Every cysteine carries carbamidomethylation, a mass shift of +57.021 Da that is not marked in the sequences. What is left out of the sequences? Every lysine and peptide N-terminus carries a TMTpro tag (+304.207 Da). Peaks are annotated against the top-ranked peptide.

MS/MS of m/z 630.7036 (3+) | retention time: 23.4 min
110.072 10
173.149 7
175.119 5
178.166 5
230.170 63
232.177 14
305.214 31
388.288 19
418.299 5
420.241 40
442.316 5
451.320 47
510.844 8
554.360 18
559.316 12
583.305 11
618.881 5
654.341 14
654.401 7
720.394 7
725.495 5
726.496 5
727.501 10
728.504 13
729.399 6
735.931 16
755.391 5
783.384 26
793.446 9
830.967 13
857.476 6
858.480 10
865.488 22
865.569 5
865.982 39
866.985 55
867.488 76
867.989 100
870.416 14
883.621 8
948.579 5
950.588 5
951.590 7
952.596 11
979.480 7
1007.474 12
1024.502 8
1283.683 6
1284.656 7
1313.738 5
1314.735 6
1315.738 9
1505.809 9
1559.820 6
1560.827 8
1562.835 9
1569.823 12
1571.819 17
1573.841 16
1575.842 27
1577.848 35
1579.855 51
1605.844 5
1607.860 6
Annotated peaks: 451.320 is y1 +K | 883.621 is y2 +K | 442.316 is y2^2+ | 510.844 is y3^2+ +H | 554.360 is y4^2+ +S | 618.881 is y5^2+ +E | 654.401 is y6^2+ +A | 735.931 is y7^2+ +Y | 420.241 is b1 +D | 583.305 is b2 +Y | 654.341 is b3 +A | 783.384 is b4 +E | 870.416 is b5 +S | 1007.474 is b6 +H | 720.394 is b7^2+ +K | 755.391 is a4 | 979.480 is a6 | 110.072 is Imm-H | 305.214 is cleaved tag
Sequences that fit:
1. DYAESHKK - 0.99
Mods: only the fixed ones
Chemical formula: C66[13C]21H139N15[15N]6O24
Calculated mass: 1889.0828 Da
Error: +3.2 ppm
Bond coverage: 7 of 7
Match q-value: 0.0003
Residues the ladder does not order: none

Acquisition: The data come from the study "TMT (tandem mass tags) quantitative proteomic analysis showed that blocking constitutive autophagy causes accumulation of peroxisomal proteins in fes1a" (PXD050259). The sample material stems from Arabidopsis thaliana. Experimental condition: material: seedlings; medium: MS solid medium. Proteins were cut into peptides with trypsin. Acquisition: HCD on Q Exactive HF.